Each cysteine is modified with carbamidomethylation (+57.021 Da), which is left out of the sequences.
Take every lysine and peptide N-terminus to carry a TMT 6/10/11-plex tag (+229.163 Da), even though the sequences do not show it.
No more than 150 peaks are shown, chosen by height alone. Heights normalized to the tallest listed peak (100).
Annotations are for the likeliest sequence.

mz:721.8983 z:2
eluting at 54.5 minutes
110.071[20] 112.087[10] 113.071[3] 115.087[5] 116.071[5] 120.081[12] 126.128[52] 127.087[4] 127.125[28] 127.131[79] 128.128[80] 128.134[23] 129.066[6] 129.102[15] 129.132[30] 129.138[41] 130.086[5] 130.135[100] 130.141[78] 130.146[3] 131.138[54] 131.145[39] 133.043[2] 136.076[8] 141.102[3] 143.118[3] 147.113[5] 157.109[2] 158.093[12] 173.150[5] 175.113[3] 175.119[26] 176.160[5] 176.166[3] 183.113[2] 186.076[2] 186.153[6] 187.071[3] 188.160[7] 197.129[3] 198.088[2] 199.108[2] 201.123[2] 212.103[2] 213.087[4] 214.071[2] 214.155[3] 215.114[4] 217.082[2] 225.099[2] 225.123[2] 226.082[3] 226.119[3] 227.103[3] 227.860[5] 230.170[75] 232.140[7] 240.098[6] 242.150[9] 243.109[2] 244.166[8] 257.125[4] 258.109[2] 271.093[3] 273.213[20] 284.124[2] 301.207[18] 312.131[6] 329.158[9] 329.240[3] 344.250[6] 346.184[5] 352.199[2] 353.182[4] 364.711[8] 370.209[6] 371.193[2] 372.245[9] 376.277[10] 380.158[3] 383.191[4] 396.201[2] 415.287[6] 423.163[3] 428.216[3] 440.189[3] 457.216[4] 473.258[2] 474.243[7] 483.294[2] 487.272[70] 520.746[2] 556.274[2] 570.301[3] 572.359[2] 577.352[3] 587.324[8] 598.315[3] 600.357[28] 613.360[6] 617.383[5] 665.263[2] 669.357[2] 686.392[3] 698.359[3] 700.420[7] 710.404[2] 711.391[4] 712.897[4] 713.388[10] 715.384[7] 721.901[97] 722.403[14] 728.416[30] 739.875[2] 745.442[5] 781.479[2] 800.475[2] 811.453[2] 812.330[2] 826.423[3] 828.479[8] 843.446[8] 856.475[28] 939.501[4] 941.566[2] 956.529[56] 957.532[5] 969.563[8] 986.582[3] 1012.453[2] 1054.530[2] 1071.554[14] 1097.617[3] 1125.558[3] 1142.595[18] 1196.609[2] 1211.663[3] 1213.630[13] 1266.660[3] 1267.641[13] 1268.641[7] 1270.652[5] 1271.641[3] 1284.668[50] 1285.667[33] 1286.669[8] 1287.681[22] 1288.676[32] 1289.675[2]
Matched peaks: R-NH3 immonium at 112.09, reporter ion at 126.13, reporter ion at 127.13, reporter ion at 127.13, reporter ion at 128.13, reporter ion at 128.13, reporter ion at 129.13, reporter ion at 129.14, reporter ion at 130.14, reporter ion at 130.14, reporter ion at 130.15, reporter ion at 131.14, reporter ion at 131.15, y1-H2O at 157.11, y1-NH3 at 158.09, y1 at 175.12, internal AD at 187.07, internal LQ-CO at 214.16, y2-NH3 at 215.11, cleaved tag at 230.17, y2 at 232.14, internal LQ at 242.15, internal QN at 243.11, internal QQ at 257.13, a1 at 273.21, b1 at 301.21, y3-NH3 at 329.16, a2 at 344.25, y3 at 346.18, internal LQQ at 370.21, b2 at 372.25, internal ADLQ at 428.22, y4-NH3 at 457.22, y4 at 474.24, internal LQQL at 483.29, b3 at 487.27, y5-NH3 at 570.30, a4 at 572.36, y5 at 587.32, b4 at 600.36, y6-NH3 at 698.36, a5 at 700.42, b5-H2O at 710.40, b5-NH3 at 711.39, p-H2O 2+ at 712.90, p-NH3 2+ at 713.39, y6 at 715.38, p 2+ at 721.90, p 2+ 13C at 722.40, b5 at 728.42, y7-NH3 at 826.42, a6 at 828.48, y7 at 843.45, b6 at 856.48, y8-NH3 at 939.50, a7 at 941.57, y8 at 956.53, y8 13C at 957.53, b7 at 969.56, y9-NH3 at 1054.53, y9 at 1071.55, b8 at 1097.62, y10-NH3 at 1125.56, y10 at 1142.60, b9 at 1211.66
Peptide call: AADLQQLQNGR
Confidence: 99%
Formula: C57[13C]4H104N19[15N]O20
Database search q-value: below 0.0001
From protein: Enoyl-CoA delta isomerase 1, mitochondrial (Dmel\CG4598, Q9VL68)
Location: 237-247
Protein's organism: Drosophila melanogaster
Neutral mass: 1441.782 Da
Residues the ladder does not order: none

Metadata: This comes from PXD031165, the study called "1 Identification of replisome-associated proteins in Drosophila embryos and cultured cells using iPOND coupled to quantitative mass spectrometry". Species of origin: Drosophila melanogaster. Sample details: extract: iPOND streptavidin pull-down of EdU-labelled nascent chromatin; multiplexed conditions: EdU pulse and thymidine chase replicates. Enzymatic digestion was performed using trypsin. The data were collected using HCD fragmentation.